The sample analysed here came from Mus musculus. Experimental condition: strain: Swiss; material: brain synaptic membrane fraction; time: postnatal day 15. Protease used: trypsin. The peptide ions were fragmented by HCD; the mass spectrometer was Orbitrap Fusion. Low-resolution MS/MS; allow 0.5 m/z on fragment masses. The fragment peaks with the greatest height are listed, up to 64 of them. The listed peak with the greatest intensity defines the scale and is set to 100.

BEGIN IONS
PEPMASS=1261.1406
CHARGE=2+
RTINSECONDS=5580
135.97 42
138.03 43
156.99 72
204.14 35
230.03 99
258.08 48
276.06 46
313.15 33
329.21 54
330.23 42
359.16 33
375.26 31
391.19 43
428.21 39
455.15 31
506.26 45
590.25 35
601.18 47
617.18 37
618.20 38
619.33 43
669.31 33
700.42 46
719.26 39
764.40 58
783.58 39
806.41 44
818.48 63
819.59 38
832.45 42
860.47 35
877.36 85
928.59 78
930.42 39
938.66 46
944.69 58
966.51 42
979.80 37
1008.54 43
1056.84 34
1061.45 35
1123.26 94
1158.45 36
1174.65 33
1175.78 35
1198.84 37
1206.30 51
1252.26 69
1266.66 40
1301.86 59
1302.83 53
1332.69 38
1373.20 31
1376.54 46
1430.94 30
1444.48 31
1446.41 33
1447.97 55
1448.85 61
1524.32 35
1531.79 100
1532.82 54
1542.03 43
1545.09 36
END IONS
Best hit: YLNDEELITQQLNDLEKSVEK, 0.99
Elemental formula: C109H177N27O41 | Theoretical neutral mass: 2520.2595 Da | Mass error: +2.8 ppm | Share of listed intensity explained: 31% | Bonds covered: 14 of 20 | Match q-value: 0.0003 | Taxon: Mus musculus | Observed mass: 2520.267 Da | Order not fixed by the main ion series: Y1-L2, N13-D14, K17-S18, E20-K21
Marked peaks:
276.06,y(2)
375.26,y(3)
391.19,b(3)
506.26,b(4)
590.25,y(5)
617.18,b(5)-18
719.26,y(6)
764.40,b(6)
832.45,y(7)
877.36,b(7)
1008.54,y(17)^2
1061.45,y(9)
1123.26,y(19)^2
1174.65,y(10)
1252.26,parent-18^2
1430.94,y(12)
1531.79,y(13)
1532.82,y(13) M+1